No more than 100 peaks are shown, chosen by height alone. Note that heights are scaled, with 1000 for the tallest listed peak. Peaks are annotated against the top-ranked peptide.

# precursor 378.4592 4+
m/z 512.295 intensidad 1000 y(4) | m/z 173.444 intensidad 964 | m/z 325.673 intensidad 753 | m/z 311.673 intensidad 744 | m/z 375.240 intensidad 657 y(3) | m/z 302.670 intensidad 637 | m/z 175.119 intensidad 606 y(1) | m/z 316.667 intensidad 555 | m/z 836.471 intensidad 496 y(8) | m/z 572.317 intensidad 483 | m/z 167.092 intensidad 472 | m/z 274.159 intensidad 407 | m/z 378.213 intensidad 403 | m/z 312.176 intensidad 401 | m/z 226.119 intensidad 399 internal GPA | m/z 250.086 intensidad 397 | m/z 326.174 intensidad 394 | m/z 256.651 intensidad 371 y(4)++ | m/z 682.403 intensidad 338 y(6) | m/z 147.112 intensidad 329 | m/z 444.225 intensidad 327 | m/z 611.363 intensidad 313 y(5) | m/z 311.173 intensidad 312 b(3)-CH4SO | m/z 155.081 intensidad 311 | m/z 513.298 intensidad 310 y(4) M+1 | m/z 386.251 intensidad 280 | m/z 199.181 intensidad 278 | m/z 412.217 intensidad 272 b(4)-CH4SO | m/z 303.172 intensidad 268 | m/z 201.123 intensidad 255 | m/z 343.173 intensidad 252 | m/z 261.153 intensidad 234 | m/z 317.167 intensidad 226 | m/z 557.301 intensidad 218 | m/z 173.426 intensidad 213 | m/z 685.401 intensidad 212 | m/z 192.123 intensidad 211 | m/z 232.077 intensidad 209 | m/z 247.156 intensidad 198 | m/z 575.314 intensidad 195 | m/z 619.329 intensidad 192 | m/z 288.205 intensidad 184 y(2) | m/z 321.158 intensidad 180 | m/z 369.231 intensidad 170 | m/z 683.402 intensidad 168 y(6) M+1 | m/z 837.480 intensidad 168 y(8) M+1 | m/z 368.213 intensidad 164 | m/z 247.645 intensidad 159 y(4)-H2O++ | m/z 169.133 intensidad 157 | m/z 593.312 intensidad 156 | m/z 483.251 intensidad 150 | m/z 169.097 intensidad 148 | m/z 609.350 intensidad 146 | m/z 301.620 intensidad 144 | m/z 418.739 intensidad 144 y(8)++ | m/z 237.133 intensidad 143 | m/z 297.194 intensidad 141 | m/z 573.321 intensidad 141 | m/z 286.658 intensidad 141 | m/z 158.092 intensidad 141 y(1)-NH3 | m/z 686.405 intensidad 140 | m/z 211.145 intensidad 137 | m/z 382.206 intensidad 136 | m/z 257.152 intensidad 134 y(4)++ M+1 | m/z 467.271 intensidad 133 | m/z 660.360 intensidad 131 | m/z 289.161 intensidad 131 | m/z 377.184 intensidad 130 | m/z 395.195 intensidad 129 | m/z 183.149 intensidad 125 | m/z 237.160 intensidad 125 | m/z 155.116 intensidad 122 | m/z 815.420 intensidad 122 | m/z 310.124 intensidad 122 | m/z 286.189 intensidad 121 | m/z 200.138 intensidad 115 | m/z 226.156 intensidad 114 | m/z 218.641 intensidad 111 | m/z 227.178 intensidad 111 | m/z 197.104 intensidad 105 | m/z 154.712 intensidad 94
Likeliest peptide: M[Oxidation]LNTAKGPAVHSLR
Estimated confidence: 0.99
Precursor error: -0.6 ppm; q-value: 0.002; Observed mass: 1509.808 Da

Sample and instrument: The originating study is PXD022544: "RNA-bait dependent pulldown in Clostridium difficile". The origin of the sample is Clostridioides difficile 630. Sample conditions: strain: 630; material: cell lysate; extract: RNA-bait pull-down eluate (streptavidin beads). enzyme=trypsin. Instrument: Orbitrap Fusion; fragmentation: HCD.